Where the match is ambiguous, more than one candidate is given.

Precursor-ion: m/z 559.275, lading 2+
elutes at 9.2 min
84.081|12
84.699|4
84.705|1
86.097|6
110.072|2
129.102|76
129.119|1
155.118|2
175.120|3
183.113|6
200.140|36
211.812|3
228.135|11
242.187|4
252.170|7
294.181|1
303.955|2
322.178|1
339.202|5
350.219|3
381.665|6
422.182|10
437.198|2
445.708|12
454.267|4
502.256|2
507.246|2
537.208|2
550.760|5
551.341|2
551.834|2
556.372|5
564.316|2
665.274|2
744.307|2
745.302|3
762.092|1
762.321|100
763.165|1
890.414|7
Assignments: y1 +R (175.12), y3 +SC(+57.02) (422.18), y4 +D (537.21), y5 +Q (665.27), y6 +P (762.32), y6 2+ (381.67), y7 +K (890.41), y7 2+ (445.71), y8 2+ +L (502.26), b2 +NL (228.14), y6-H2O (744.31), y6-NH3 (745.30), y7-NH3 2+ (437.20), b3-NH3 (339.20), b5-NH3 (564.32), a2 (200.14), precursor-NH3 2+ (550.76), int(LK) (242.19), Imm-K-NH3 (84.08), Imm-L/I (86.10)
Candidate sequences:
1) NLKPQDSC(+57.02)R - very high, 99%
Chemical formula: C44H76N16O16S; Matched intensity: 65%; Cleavages seen: 7 of 8; From protein: Obscurin (Obscn, A2AAJ9); Protein's organism: Mus musculus; Order taken from the database: S7-C8

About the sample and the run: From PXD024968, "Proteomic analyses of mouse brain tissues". Organism(s): Mus musculus. Digested with trypsin. The mass spectrometer used was Q Exactive HF, with HCD as the fragmentation method.